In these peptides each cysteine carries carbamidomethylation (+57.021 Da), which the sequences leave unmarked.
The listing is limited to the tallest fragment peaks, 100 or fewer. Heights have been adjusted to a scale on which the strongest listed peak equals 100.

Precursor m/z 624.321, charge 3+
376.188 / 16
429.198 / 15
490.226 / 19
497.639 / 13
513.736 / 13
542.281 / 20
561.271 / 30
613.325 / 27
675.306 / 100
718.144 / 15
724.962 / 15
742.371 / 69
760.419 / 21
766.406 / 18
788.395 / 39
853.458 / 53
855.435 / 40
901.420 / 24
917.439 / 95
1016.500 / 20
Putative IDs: {"LGELEAELVEINANNDK": 0.99}
Modified residues: none
Elemental formula: C79H131N21O31
Calculated monoisotopic mass: 1869.9320 Da
Matched intensity: 74%
Bonds covered: 10 of 16
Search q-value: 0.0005
Observed mass: 1869.941 Da
Fragment ions:
- 675.306: y6
- 917.439: y8
- 742.371: b7
- 855.435: b8
- 788.395: y7
- 561.271: y5
- 613.325: b6
- 542.281: b5
- 1016.500: y9
- 490.226: y4
- 376.188: y3
- 429.198: int GELE

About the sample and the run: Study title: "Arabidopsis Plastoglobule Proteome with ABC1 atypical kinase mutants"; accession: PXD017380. The sample under study is from Arabidopsis thaliana. Digestion of the proteins employed trypsin. Run on Q Exactive.